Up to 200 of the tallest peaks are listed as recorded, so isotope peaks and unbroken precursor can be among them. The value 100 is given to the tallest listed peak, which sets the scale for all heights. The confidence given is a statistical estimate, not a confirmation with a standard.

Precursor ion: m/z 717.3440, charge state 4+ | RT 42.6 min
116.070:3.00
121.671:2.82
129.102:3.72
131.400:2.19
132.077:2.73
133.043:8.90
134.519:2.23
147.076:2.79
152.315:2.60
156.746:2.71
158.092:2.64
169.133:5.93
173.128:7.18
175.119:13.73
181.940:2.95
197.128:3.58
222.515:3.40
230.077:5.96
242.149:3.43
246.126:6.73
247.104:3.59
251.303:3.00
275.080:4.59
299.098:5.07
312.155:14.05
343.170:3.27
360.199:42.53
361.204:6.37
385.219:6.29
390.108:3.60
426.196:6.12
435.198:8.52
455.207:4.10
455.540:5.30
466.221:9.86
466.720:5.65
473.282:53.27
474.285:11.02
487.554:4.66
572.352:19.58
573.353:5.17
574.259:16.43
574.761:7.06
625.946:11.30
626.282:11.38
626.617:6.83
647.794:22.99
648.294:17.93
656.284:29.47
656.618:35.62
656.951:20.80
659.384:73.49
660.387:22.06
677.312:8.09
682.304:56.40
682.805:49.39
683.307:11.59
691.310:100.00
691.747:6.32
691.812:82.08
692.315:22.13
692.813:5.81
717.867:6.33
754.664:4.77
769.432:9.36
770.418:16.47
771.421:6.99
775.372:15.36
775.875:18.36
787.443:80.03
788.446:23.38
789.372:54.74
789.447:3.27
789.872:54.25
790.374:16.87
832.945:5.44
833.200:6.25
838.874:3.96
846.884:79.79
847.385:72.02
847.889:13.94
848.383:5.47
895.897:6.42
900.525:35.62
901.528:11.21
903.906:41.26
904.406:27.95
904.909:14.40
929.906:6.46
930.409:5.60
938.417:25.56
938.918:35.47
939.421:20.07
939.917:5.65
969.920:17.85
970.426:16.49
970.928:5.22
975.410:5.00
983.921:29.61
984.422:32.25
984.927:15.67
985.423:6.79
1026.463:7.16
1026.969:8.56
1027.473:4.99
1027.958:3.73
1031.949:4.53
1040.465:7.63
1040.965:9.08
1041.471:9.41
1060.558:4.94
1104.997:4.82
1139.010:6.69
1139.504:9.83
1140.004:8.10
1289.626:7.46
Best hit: RYDRPQDSEFSPVDNC(cam)LQSVLGQR
Probability correct: 99%
Mods: carbamidomethylation on C16; Chemical formula: C120H188N38O42S; Mass error: +0.2 ppm; Share of listed intensity explained: 82%; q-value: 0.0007; Protein: Striatin-interacting protein 2 (STRIP2, Q9ULQ0); Position in protein: 778-801
Peak annotations: 133.04 immonium C(cam), 158.09 y1-NH3+, 169.13 internal PV-CO, 175.12 y1+, 197.13 internal PV, 230.08 internal DN, 242.15 internal LQ, 275.08 internal NC(cam), 312.16 internal PVD, 343.17 y3-NH3+, 360.20 y3+, 361.20 y3+ iso1, 385.22 y7-H2O++, 390.11 internal DNC(cam), 426.20 internal PVDN, 435.20 b3+, 466.22 b7++, 466.72 b7++ iso1, 473.28 y4+, 474.29 y4+ iso1, 572.35 y5+, 573.35 y5+ iso1, 574.26 b9++, 574.76 b9++ iso1, 647.79 b10++, 648.29 b10++ iso1, 656.28 b16+++, 656.62 b16+++ iso1, 656.95 b16+++ iso2, 659.38 y6+, 660.39 y6+ iso1, 682.30 b11-H2O++, 682.81 b11-H2O++ iso1, 683.31 b11-H2O++ iso2, 691.31 b11++, 691.81 b11++ iso1, 692.32 b11++ iso2, 692.81 b11++ iso3, 769.43 y7-H2O+, 770.42 y7-NH3+, 771.42 y7-NH3+ iso1, 787.44 y7+, 788.45 y7+ iso1, 789.37 b13++, 789.45 y7+ iso2, 789.87 b13++ iso1, 790.37 b13++ iso2, 846.88 b14++, 847.39 b14++ iso1, 847.89 b14++ iso2, 848.38 b14++ iso3, 900.53 y8+, 901.53 y8+ iso1, 903.91 b15++, 904.41 b15++ iso1, 904.91 b15++ iso2, 975.41 b16-NH3++, 983.92 b16++, 984.42 b16++ iso1, 984.93 b16++ iso2, 985.42 b16++ iso3, 1031.95 b17-NH3++, 1040.47 b17++, 1040.97 b17++ iso1, 1041.47 b17++ iso2, 1060.56 y9+, 1139.01 b19-H2O++, 1139.50 b19-H2O++ iso1, 1140.00 b19-H2O++ iso2, 1289.63 y11+

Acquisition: The sample comes from Homo sapiens. The sample: run type: fraction series; material: purified dynactin complex from brain; treatment: BS3 crosslinking; dose: 1.5 mM BS3; time: 2 hours crosslinking at 4 °C; extract: peptide size exclusion crosslink enrichment; fraction: SEC fraction 9. Cleaved with trypsin. Analysis was carried out on Orbitrap Fusion Lumos.